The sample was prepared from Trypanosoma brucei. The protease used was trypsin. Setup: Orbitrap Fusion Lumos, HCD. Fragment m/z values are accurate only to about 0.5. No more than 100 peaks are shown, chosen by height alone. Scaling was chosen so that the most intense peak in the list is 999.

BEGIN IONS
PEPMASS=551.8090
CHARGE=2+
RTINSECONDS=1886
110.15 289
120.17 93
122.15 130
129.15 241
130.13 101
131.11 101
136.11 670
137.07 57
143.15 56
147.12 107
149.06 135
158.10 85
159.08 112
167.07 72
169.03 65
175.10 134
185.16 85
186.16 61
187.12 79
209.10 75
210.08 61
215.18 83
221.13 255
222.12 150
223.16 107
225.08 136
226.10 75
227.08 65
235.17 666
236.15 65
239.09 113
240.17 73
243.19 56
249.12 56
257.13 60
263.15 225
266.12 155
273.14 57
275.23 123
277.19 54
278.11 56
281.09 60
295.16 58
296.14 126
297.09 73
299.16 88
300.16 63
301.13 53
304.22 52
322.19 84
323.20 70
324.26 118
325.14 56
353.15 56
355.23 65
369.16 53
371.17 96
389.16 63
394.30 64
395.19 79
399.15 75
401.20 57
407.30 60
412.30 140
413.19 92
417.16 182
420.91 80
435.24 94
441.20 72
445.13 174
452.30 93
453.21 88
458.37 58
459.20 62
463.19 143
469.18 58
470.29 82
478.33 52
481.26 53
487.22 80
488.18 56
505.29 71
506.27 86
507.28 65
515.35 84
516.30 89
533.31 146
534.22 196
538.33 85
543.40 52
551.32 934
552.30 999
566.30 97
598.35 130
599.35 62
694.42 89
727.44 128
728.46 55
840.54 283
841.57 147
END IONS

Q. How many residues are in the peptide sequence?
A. Peptide length = 8 residues.

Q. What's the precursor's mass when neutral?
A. That works out to 1101.603 Da: (m/z − 1.00728) × 2.

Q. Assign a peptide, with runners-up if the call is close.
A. YVLEWHKK [near certain]

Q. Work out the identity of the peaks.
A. 110.15 = Imm-H; 129.15 = y1-H2O+; 147.12 = y1+; 159.08 = Imm-W; 235.17 = a2+; 263.15 = b2+; 275.23 = y2+; 394.30 = y3-H2O+; 412.30 = y3+; 505.29 = b4+; 598.35 = y4+; 599.35 = y4+ iso1; 727.44 = y5+; 728.46 = y5+ iso1; 840.54 = y6+; 841.57 = y6+ iso1

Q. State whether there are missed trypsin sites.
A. 1 in total, after K7.

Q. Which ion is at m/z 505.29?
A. m/z 505.29: b4+, the first 4 residues (YVLE), charge 1+.

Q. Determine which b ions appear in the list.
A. b2 and b4.